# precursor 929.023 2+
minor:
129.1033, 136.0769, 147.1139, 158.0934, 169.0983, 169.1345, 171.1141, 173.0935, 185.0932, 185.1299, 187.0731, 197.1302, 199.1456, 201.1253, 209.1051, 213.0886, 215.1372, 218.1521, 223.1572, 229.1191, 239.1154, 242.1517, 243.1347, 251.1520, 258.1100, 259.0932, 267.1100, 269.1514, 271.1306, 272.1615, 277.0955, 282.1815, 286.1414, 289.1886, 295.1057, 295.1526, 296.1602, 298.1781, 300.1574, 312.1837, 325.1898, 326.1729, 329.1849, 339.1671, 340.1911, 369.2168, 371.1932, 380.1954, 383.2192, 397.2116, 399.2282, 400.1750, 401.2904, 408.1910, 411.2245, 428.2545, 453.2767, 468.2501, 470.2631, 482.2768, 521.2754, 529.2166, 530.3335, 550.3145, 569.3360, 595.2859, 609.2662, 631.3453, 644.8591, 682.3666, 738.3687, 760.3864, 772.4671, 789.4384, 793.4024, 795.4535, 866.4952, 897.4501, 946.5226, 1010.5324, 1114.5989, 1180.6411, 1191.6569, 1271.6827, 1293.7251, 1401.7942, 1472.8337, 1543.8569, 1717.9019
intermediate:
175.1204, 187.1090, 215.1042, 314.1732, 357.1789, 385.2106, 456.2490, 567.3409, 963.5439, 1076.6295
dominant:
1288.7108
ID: DVVAALPDLPAIDAIAHR (0.99)
Share of listed intensity explained: 69%; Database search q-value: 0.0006; Precursor neutral mass: 1856.031 Da; Order taken from the database: D1-V2, A14-I15
Fragment assignments:
175.1204,y1
312.1837,y2
383.2192,y3
567.3409,y5
682.3666,y6
795.4535,y7
866.4952,y8
963.5439,y9
482.2768,y9²⁺
1076.6295,y10
1191.6569,y11
1288.7108,y12
644.8591,y12²⁺
1401.7942,y13
1472.8337,y14
215.1042,b2
314.1732,b3
385.2106,b4
456.2490,b5
569.3360,b6
158.0934,y1-NH3
295.1526,y2-NH3
550.3145,y5-NH3
946.5226,y9-NH3
1271.6827,y12-NH3
296.1602,b3-H2O
187.1090,a2
428.2545,a5
169.0983,int. PA
171.1141,int. VA
185.0932,int. PD-CO
185.1299,int. AL
187.0731,int. DA
199.1456,int. VV
201.1253,int. DL-CO
209.1051,int. AH
213.0886,int. PD
229.1191,int. DL
242.1517,int. VAA
282.1815,int. ALP
300.1574,int. AID
326.1729,int. LPD
371.1932,int. AIDA
397.2116,int. ALPD
468.2501,int. PAIDA

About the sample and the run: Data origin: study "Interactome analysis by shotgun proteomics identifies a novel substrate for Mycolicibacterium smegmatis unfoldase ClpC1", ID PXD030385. The material is from Mycolicibacterium smegmatis MC2 155. The sample: strain: MC2155; treatment: anti-FLAG co-immunoprecipitation. The enzyme used for digestion was trypsin. Mass spectrometer: Q Exactive.